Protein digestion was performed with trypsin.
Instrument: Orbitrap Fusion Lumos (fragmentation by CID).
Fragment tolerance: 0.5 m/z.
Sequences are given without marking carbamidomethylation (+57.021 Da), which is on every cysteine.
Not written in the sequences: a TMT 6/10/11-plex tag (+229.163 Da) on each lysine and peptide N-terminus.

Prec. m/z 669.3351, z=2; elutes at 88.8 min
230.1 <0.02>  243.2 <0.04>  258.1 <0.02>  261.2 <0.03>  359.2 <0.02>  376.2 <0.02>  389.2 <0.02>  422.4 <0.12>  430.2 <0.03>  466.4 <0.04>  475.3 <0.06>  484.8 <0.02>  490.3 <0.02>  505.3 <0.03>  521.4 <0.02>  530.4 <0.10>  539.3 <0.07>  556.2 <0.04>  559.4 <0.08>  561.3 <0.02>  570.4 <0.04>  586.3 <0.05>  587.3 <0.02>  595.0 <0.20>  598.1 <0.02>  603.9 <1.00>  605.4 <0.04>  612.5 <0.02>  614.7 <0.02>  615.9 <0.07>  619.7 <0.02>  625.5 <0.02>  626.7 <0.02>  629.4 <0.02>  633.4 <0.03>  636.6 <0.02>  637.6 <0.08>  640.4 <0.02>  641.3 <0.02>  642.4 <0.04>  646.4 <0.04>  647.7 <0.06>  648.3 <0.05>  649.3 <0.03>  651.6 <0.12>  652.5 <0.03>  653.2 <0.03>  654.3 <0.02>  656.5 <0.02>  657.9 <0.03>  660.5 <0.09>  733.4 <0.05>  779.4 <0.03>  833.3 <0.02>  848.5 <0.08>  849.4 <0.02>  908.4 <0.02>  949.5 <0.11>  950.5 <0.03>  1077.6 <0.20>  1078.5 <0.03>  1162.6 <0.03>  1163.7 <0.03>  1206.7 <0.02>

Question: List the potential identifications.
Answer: SIESSDTQEL (prob. 0.99)

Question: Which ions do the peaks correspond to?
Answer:
243.2 y2-H2O
261.2 y2
389.2 y3
430.2 b2
559.4 b3
605.4 y5
646.4 b4
660.5 precursor-H2O^2
733.4 b5
779.4 y7
848.5 b6
849.4 b6 isotope
949.5 b7
950.5 b7 isotope
1077.6 b8
1078.5 b8 isotope

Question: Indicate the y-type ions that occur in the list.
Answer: y2, y3, y5 and y7.

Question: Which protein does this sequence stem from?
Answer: Protein phosphatase 1 regulatory subunit (Ppp1r12b, A6H644), residues 983 to 992.

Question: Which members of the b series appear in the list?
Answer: b2, b3, b4, b5, b6, b7 and b8.